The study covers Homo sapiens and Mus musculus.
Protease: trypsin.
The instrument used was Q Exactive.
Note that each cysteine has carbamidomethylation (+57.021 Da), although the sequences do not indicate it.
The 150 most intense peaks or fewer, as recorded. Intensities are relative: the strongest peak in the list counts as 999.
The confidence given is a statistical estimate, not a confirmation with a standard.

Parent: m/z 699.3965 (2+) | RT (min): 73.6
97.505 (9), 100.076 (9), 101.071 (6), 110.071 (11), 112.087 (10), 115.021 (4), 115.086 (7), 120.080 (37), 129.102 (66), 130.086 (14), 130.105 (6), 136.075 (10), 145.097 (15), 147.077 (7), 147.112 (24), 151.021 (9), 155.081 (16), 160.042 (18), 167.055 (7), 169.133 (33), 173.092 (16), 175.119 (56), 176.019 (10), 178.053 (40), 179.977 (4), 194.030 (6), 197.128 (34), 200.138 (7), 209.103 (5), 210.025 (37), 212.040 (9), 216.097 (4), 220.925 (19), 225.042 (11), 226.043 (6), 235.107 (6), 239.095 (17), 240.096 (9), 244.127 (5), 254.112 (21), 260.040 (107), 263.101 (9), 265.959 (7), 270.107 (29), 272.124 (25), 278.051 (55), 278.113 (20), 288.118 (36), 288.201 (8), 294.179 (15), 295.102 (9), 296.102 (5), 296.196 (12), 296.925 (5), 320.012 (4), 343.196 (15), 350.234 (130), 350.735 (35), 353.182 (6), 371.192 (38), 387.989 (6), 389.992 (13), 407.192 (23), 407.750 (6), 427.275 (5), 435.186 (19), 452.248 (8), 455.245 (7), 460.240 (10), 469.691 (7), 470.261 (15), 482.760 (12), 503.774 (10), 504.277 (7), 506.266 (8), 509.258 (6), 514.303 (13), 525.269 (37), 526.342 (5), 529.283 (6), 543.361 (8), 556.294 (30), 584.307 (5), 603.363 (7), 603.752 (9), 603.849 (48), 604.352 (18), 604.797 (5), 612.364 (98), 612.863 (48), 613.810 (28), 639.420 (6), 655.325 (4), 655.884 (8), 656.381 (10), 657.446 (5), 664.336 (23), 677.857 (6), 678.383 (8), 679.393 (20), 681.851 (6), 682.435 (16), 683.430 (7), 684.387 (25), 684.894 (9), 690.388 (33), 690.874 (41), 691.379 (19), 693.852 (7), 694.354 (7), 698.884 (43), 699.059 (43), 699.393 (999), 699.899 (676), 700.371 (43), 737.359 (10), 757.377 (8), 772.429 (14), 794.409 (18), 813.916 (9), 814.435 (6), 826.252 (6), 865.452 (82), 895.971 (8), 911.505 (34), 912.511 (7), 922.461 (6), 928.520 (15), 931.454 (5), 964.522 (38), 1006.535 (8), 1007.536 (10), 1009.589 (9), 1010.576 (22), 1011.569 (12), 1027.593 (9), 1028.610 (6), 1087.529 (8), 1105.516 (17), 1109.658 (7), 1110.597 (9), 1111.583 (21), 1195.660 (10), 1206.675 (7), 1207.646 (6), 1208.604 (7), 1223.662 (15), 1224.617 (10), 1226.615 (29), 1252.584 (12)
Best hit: SSPVVNDGVVRLR
Confidence: 99%
Modifications: none
Formula: C59H104N20O19
Monoisotopic mass: 1396.7787 Da
Mass error: -0.2 ppm
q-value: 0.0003
From protein: G-rich sequence factor 1 (GRSF1, Q12849)
Neutral mass: 1396.778 Da
Assignments: 175.119: y1 +R, 288.201: y2 +L, 350.234: y6^2+, 407.750: y7^2+ +D, 928.520: y8 +N, 1027.593: y9 +V, 514.303: y9^2+, 612.364: y11^2+ +PV, 655.884: y12^2+ +S, 272.124: b3 +SSP, 371.192: b4 +V, 470.261: b5 +V, 584.307: b6 +N, 1110.597: b11, 1223.662: b12 +L, 427.275: y3-NH3, 526.342: y4-NH3, 682.435: y6-NH3, 911.505: y8-NH3, 1009.589: y9-H2O, 1010.576: y9-NH3, 603.363: y11-H2O^2+, 603.849: y11-NH3^2+, 254.112: b3-H2O, 353.182: b4-H2O, 452.248: b5-H2O, 147.077: a2, 244.127: a3, 343.196: a4, 690.388: parent-H2O^2+, 699.393: parent^2+, 296.196: internal PVV, 525.269: internal PVVND, 112.087: imm(R-NH3), 350.735: y6^2+ 13C, 604.352: y11-NH3^2+ 13C, 612.863: y11^2+ 13C, 656.381: y12^2+ 13C, 699.899: parent^2+ 13C, 912.511: y8-NH3 13C